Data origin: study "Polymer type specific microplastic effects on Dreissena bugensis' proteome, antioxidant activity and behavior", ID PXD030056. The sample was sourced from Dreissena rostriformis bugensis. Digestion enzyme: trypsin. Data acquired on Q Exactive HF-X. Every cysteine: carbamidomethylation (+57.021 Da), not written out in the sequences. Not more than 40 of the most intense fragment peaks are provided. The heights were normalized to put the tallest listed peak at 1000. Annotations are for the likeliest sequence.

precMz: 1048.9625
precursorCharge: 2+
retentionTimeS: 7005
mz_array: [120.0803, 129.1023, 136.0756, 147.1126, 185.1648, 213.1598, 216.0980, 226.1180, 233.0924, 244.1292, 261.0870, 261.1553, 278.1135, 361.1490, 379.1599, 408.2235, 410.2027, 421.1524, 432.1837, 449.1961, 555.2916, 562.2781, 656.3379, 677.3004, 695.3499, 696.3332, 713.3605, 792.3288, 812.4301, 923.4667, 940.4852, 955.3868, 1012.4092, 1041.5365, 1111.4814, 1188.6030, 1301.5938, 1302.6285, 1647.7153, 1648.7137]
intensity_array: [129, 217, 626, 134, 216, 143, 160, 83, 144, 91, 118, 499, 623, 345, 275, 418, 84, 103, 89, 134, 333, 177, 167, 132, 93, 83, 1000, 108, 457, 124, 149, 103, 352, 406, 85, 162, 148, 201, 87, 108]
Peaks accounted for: {"y1 +K": 147.11, "y2 +N": 261.16, "y3 +F": 408.22, "y4 +F": 555.29, "y5 +T": 656.34, "y6 +G": 713.36, "y7 +V": 812.43, "y8 +Q": 940.49, "y9 +T": 1041.54, "y10 +F": 1188.60, "y14": 1647.72, "b2 +YN": 278.11, "b3 +T": 379.16, "y1-18": 129.10, "y2-17": 244.13, "y6-18": 695.35, "y6-17": 696.33, "y8-17": 923.47, "b2-17": 261.09, "b3-18": 361.15, "b4-18": 432.18, "int(NT)": 216.10, "F immonium": 120.08, "Y immonium": 136.08, "y14 iso1": 1648.71}
Proposed peptides:
1) YNTADDDNFTQVGTFFNK (0.99)
Calculated monoisotopic mass: 2095.9123 Da | Error: -0.9 ppm | Matched intensity: 76% | Protein: Catalase (DPMN_042143, A0A9D4HWP6) | Position in protein: 430-447 | Measured neutral mass: 2095.910 Da